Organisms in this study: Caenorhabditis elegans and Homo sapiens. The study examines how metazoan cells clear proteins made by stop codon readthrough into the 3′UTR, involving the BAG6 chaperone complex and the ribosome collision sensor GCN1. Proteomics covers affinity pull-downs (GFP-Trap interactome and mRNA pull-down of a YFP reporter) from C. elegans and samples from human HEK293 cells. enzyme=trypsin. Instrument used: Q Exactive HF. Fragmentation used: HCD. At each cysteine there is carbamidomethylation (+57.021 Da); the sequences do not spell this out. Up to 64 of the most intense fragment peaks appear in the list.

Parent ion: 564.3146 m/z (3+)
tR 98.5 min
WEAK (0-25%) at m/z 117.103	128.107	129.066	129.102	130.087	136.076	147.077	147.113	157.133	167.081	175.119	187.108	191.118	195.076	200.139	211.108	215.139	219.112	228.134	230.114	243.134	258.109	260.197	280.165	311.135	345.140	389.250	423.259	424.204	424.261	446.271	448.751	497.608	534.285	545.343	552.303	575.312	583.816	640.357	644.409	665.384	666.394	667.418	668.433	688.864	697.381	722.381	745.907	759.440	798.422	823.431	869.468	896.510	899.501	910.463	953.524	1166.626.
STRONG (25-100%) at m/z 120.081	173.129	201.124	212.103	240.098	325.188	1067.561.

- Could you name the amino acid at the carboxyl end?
  That is arginine (R).

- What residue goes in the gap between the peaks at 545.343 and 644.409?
  For a gap of 99.066, the match is valine (V), with residue mass 99.068.

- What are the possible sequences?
  TVPNIVNGHDVGVLTR - firm, 99%

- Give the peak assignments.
  - a2, 173.13
- y1, 175.12
- internal NI-CO, 200.14
- b2, 201.12
- internal PN, 212.10
- internal LT, 215.14
- internal NI, 228.13
- b3-H2O, 280.17
- internal PNI, 325.19
- y3, 389.25
- y8 2+, 448.75
- y14 3+, 497.61
- y10 2+, 534.29
- y5, 545.34
- y11-NH3 2+, 575.31
- y11 2+, 583.82
- y12 2+, 640.36
- y6, 644.41
- y13-NH3 2+, 688.86
- y13 2+, 697.38
- y14 2+, 745.91
- y7, 759.44
- y8, 896.51
- y9, 953.52
- y10, 1067.56
- y11, 1166.63